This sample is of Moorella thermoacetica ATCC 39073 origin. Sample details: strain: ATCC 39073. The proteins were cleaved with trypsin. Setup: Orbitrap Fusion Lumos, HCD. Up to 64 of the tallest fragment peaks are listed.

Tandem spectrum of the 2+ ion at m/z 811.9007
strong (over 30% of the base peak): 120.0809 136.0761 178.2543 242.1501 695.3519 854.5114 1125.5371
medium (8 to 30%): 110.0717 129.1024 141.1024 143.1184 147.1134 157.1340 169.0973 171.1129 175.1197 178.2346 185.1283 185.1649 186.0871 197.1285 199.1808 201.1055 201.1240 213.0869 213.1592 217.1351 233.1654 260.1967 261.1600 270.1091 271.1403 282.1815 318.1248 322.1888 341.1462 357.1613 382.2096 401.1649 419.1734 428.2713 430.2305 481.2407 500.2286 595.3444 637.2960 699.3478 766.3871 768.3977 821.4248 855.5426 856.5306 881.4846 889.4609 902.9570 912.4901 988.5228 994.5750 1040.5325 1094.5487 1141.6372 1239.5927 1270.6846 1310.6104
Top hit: IGAAANPFADPFEFR, 98%
Chemical formula: C76H107N19O21; Calculated monoisotopic mass: 1621.7889 Da; Explained intensity: 31%; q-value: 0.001; Observed mass: 1621.787 Da
Explained peaks: 120.0809 Imm-F, 143.1184 a2, 171.1129 b2, 175.1197 y1, 242.1501 b3, 271.1403 int(GAAA), 322.1888 y2, 481.2407 b6-NH3, 695.3519 y5, 1125.5371 y9, 1239.5927 y10, 1310.6104 y11